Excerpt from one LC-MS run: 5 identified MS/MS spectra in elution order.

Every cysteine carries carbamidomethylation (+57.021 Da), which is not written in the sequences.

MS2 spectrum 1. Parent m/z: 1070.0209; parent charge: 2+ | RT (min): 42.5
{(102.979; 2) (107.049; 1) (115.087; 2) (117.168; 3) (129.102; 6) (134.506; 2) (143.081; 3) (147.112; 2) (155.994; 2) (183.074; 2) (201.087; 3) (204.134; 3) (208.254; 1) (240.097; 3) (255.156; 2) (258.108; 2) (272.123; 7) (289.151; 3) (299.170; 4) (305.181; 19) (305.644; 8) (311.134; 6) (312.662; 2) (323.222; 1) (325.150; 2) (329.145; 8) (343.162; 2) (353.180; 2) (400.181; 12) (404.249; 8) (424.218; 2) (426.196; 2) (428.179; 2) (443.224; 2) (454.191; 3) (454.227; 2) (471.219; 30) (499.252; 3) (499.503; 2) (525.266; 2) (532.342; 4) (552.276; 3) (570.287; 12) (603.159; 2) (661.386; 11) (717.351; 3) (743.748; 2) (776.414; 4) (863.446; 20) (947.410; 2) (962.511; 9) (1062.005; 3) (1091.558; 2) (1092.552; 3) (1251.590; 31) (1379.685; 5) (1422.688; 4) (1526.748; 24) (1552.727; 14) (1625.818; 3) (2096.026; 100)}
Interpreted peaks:
* 115.087 = a2
* 129.102 = y1-H2O
* 143.081 = b2
* 147.112 = y1
* 201.087 = int(AE)
* 204.134 = y2
* 240.097 = int(EQ-H2O)
* 258.108 = int(EQ)
* 272.123 = b3
* 299.170 = int(QAV)
* 305.181 = y3
* 311.134 = int(AEQ-H2O)
* 329.145 = int(AEQ)
* 400.181 = b4
* 404.249 = y4
* 443.224 = a5
* 454.191 = b5-NH3
* 471.219 = b5
* 532.342 = y5
* 552.276 = b6-H2O
* 570.287 = b6
* 661.386 = y6
* 717.351 = b7
* 776.414 = y7
* 863.446 = y8
* 962.511 = y9
* 1091.558 = y10
* 1092.552 = y10 iso1
* 1251.590 = y11
Best hit: AAEQAVFK[Acetyl]CEVSDEKVTGK picked at isotope +1
Conf.: confident

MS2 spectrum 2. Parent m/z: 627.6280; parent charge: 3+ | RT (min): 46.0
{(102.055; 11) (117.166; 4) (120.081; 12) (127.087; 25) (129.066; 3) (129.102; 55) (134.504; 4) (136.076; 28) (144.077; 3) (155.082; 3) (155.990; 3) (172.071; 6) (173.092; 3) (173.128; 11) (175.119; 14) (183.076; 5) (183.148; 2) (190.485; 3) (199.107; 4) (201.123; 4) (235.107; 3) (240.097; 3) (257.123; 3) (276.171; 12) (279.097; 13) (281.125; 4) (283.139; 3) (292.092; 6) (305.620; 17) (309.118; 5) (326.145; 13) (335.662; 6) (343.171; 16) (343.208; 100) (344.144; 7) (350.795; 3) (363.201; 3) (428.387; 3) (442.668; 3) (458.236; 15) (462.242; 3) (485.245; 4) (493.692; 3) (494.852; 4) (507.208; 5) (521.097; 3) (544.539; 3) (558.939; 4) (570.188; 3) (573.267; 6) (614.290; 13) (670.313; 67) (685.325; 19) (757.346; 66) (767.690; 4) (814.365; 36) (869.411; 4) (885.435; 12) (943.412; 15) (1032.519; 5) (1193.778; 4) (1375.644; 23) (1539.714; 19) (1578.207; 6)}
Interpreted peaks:
* 120.081 = Imm-F
* 136.076 = Imm-Y
* 144.077 = a2
* 172.071 = b2
* 175.119 = y1
* 276.171 = int(FK)
* 279.097 = int(YD)
* 335.662 = y6++
* 343.208 = y3
* 344.144 = int(DLD)
* 363.201 = int(FKS)
* 458.236 = y4
* 507.208 = int(YDLD)
* 573.267 = y5
* 670.313 = y6
* 757.346 = y7
* 885.435 = y8
* 1032.519 = y9
* 1375.644 = y12
Best hit: NGK[Acetyl]YDLDFKSPDDPAR picked at isotope +1
Conf.: probable
Other possibilities: N[Deamidated]GK[Acetyl]YDLDFKSPDDPAR - unlikely
Either deamidation, or the instrument picked a heavier isotope.

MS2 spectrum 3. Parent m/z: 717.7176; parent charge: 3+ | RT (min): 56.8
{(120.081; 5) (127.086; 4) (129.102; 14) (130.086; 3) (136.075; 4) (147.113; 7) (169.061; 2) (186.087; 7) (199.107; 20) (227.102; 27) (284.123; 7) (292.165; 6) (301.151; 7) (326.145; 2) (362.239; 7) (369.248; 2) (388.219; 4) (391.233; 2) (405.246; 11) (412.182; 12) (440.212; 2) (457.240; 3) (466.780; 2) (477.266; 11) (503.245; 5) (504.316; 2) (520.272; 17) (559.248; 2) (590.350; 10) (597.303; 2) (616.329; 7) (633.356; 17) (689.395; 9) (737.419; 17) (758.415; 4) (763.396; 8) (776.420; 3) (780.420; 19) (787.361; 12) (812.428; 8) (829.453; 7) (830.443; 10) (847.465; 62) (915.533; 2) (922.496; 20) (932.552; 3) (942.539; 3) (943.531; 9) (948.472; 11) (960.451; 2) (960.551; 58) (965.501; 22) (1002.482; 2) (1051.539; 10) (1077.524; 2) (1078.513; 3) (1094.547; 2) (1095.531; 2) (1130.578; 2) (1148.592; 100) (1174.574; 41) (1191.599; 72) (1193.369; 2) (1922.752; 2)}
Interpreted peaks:
* 120.081 = Imm-F
* 129.102 = y1-H2O
* 130.086 = y1-NH3
* 136.075 = Imm-Y
* 147.113 = y1
* 186.087 = int(NA)
* 199.107 = int(PE-CO)
* 227.102 = int(PE)
* 284.123 = int(PEG)
* 292.165 = b2
* 388.219 = y3-NH3
* 391.233 = b3
* 405.246 = y3
* 412.182 = int(PEGQ)
* 503.245 = y4-NH3
* 504.316 = b4
* 520.272 = y4
* 559.248 = int(PEGQF)
* 616.329 = y5-NH3
* 633.356 = y5
* 689.395 = b6
* 758.415 = b7-H2O
* 763.396 = y6-NH3
* 776.420 = b7
* 780.420 = y6
* 829.453 = b8-H2O
* 830.443 = b8-NH3
* 847.465 = b8
* 932.552 = a9
* 942.539 = b9-H2O
* 943.531 = b9-NH3
* 948.472 = y8-NH3
* 960.551 = b9
* 965.501 = y8
* 1077.524 = y9-NH3
* 1094.547 = y9
* 1174.574 = y10-NH3
* 1191.599 = y10
Best hit: YKVLNASAIPEGQFIDSK[Carbamyl]K
Conf.: probable

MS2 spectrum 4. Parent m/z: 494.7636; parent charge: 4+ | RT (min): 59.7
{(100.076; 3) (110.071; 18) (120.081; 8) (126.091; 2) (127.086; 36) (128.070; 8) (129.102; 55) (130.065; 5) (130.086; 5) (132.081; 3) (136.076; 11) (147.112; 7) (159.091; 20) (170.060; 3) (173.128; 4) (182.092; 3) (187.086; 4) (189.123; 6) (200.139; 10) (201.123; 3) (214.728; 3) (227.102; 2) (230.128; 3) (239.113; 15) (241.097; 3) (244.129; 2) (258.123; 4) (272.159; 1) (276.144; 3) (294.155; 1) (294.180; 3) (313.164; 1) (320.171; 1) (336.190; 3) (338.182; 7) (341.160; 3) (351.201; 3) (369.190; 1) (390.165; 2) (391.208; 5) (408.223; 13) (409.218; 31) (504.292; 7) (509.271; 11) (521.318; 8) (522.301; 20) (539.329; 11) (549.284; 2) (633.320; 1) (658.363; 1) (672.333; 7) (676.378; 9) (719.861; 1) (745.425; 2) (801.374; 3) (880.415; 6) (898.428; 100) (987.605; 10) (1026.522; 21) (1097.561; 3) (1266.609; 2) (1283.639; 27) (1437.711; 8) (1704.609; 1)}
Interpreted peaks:
* 110.071 = Imm-H
* 120.081 = Imm-F
* 126.091 = Imm-K(ac)-NH3
* 129.102 = y1-H2O
* 130.086 = y1-NH3
* 136.076 = Imm-Y
* 147.112 = y1
* 159.091 = Imm-W
* 173.128 = int(TV-CO)
* 200.139 = int(AK)
* 201.123 = int(TV)
* 227.102 = int(PE)
* 230.128 = int(WA-CO)
* 239.113 = b2
* 258.123 = int(WA)
* 272.159 = int(TVA)
* 294.180 = y2
* 320.171 = b3-H2O
* 338.182 = b3
* 351.201 = y3
* 390.165 = int(PEY)
* 391.208 = b4-H2O
* 408.223 = y4
* 409.218 = b4
* 504.292 = b5-H2O
* 509.271 = y5
* 522.301 = b5
* 549.284 = y10++
* 633.320 = y11-H2O++
* 672.333 = y6
* 801.374 = y7
* 880.415 = y8-H2O
* 898.428 = y8
* 1026.522 = y9
* 1097.561 = y10
* 1266.609 = y11-NH3
* 1283.639 = y11
Best hit: HTVALK[Acetyl]WAKPEYTGGFK picked at isotope +1
Conf.: confident

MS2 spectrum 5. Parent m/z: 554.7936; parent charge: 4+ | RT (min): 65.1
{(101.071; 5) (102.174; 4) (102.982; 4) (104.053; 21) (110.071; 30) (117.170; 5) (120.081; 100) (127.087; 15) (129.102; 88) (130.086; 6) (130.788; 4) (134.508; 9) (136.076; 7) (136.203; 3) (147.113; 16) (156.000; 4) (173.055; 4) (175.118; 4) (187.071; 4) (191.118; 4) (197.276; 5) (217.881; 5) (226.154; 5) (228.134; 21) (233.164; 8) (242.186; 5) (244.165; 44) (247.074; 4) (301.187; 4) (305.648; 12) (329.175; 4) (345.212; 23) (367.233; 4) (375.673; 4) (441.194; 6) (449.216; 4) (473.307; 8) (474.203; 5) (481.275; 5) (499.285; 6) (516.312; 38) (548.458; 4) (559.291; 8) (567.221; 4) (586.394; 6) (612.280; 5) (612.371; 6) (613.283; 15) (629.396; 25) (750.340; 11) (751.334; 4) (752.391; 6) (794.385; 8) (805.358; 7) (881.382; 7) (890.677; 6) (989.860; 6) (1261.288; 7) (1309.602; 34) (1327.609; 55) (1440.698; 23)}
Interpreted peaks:
* 101.071 = Imm-Q
* 104.053 = Imm-M
* 110.071 = Imm-H
* 120.081 = Imm-F
* 129.102 = y1-H2O
* 130.086 = y1-NH3
* 147.113 = y1
* 187.071 = int(GE)
* 226.154 = y2-H2O
* 242.186 = b2
* 244.165 = y2
* 247.074 = int(MD)
* 345.212 = y3
* 559.291 = b5
* 612.280 = b11-NH3++
* 794.385 = b14++
* 805.358 = b7
* 1309.602 = b12-H2O
* 1327.609 = b12
* 1440.698 = b13
Best hit: LKGEMMDLQHGSLFLK[Acetyl]TPK picked at isotope +1
Conf.: confident

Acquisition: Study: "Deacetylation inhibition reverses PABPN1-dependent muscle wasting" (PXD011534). The sample derives from Mus musculus. Conditions of this sample: genotype: PABPN1 knockdown (shRNA); extract: acetyl-lysine peptide enrichment. Digestion enzyme: trypsin. Spectra from Q Exactive.